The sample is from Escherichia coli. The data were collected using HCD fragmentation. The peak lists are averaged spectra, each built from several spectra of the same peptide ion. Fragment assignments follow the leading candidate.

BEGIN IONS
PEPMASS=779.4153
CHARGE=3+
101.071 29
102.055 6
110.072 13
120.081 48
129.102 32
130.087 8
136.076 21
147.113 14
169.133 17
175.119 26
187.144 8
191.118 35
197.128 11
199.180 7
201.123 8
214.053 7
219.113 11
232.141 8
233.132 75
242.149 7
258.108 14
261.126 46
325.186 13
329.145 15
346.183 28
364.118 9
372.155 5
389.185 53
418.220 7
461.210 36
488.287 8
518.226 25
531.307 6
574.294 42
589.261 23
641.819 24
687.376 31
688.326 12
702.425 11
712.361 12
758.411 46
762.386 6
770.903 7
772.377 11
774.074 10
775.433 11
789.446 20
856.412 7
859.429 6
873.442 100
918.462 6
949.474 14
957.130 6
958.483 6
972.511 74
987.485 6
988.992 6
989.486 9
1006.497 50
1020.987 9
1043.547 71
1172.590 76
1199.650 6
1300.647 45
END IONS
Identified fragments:
175.12,y1+
488.29,y4+
702.43,y6+
789.45,y7+
949.47,y8+
1006.50,y9+
989.49,y9-NH3+
1199.65,b12-H2O+
859.43,b17-H2O++
101.07,imm(Q)
Interpretation: MKQLTILGSTGSIGC[+57.0215]STLDVVR
Estimated confidence: 90%
Modifications: carbamidomethylation on C15 | Formula: C98H174N28O33S2 | Calculated mass: 2335.2240 Da | Bond coverage: 6 of 21 | Taxon: Escherichia coli